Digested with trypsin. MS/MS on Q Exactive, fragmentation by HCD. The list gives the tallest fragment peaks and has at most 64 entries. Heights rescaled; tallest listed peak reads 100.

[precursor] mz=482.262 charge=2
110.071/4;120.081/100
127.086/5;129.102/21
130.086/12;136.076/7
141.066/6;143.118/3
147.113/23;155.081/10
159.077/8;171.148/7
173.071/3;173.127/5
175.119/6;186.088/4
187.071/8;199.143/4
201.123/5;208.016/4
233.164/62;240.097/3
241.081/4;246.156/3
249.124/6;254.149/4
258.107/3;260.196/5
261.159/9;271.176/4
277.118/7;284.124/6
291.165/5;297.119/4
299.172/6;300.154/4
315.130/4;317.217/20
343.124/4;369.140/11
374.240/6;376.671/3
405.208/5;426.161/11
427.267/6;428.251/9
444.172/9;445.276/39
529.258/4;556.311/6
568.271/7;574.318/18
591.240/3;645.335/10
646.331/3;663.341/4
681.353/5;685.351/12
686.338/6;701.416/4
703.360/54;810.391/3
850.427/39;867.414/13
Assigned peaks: 147.11: y1, 260.20: y2, 317.22: y3, 445.28: y4, 574.32: y5, 703.36: y6, 850.43: y7, 261.16: b2, 129.10: y1-H2O, 130.09: y1-NH3, 427.27: y4-H2O, 428.25: y4-NH3, 556.31: y5-H2O, 685.35: y6-H2O, 686.34: y6-NH3, 233.16: a2, 186.09: internal QG, 240.10: internal EQ-H2O, 249.12: internal FE-CO, 258.11: internal EQ, 277.12: internal FE, 297.12: internal EQG-H2O, 299.17: internal QGI, 315.13: internal EQG, 444.17: internal EEQG, 120.08: immonium F
Putative IDs:
* LFEEQGIK (99%)
PTMs: none
Elemental formula: C44H70N10O14
Explained intensity: 69%
Backbone bonds with an ion: 7 of 7